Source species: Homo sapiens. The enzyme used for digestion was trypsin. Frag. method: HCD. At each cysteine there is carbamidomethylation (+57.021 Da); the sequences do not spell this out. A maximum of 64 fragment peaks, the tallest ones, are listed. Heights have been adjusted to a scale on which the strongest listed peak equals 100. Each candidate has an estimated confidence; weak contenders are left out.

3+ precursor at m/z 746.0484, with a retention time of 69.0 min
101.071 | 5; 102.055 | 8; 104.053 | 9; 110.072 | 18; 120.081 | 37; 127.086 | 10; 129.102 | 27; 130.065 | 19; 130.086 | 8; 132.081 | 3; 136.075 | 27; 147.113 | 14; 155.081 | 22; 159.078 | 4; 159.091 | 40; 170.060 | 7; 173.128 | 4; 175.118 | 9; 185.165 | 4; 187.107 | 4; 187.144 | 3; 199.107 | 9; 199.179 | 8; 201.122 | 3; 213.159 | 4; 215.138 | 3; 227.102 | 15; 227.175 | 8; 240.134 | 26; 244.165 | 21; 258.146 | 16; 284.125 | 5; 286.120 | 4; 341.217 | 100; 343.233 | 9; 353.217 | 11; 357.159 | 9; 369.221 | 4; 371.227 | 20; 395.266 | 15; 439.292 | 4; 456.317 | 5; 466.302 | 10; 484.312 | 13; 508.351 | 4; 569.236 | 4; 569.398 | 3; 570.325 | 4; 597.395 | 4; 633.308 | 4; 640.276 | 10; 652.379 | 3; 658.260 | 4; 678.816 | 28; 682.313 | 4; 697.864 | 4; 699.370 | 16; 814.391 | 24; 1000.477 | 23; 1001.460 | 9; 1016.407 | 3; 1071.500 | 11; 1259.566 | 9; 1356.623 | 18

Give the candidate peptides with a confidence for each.
ASVLLLGPEPGMAWDETQPPK
Probability correct: 99%

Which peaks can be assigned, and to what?
  101.071 immonium Q
  102.055 immonium E
  104.053 immonium M
  127.086 int(GP-CO)
  129.102 y1-H2O
  130.086 y1-NH3
  147.113 y1
  155.081 int(GP)
  159.078 b2
  159.091 immonium W
  185.165 int(VL-CO)
  187.107 int(SV)
  199.107 int(PE-CO)
  199.179 int(LL-CO)
  213.159 int(VL)
  227.102 int(PE)
  227.175 int(LL)
  240.134 b3-H2O
  244.165 y2
  258.146 b3
  284.125 int(GPE)
  286.120 int(PGM)
  341.217 y3
  343.233 a4
  353.217 b4-H2O
  357.159 int(PGMA)
  371.227 b4
  456.317 a5
  466.302 b5-H2O
  484.312 b5
  569.398 a6
  570.325 y5
  597.395 b6
  658.260 int(PGMAWD)
  678.816 y12^2
  699.370 y6
  814.391 y7
  1000.477 y8
  1071.500 y9
  1259.566 y11
  1356.623 y12

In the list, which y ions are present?
y1, y2, y3, y5, y6, y7, y8, y9, y11 and y12.